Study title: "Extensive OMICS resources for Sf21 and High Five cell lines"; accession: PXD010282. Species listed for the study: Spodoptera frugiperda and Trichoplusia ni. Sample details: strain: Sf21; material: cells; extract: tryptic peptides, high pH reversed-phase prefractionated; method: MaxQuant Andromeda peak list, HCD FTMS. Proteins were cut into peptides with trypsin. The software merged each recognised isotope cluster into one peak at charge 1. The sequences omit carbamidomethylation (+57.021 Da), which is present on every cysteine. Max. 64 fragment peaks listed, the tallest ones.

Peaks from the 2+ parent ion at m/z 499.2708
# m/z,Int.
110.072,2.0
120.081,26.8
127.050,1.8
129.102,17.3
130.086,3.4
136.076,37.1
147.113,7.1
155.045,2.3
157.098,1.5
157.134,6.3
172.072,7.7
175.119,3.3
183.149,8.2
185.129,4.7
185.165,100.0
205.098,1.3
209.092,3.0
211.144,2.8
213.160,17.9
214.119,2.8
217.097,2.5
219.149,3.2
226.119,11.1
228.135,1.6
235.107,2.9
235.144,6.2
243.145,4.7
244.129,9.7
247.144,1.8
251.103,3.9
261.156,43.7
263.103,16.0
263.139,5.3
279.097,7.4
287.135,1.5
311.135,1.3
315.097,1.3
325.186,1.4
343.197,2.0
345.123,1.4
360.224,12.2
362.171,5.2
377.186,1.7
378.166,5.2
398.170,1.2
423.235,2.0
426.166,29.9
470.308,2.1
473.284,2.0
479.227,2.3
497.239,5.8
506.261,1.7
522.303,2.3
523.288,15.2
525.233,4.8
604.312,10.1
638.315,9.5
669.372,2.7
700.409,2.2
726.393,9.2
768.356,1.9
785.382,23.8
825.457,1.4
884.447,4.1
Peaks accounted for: imm F 120.081; y1-18 129.102; y1-17 130.086; imm Y 136.076; y1 147.113; a2 185.165; b2 213.160; internal VN 214.119; internal VF-28 219.149; internal FD-28 235.107; internal YV-28 235.144; y2-18 243.145; y2-17 244.129; internal VF 247.144; internal DY-28 251.103; y2 261.156; internal FD 263.103; internal YV 263.139; internal DY 279.097; y3-17 343.197; b3 360.224; internal VFD 362.171; internal DYV 378.166; internal FDY 426.166; y4-17 506.261; y4 523.288; internal VFDY 525.233; b5 638.315; y6-17 768.356; y6 785.382; y7 884.447
Match: LVFDYVNK (confidence 99%)
Elemental formula: C48H72N10O13 | Calculated mass: 996.5280 Da | Precursor error: -1.0 ppm | Backbone bonds with an ion: 7 of 7 | Species: Spodoptera frugiperda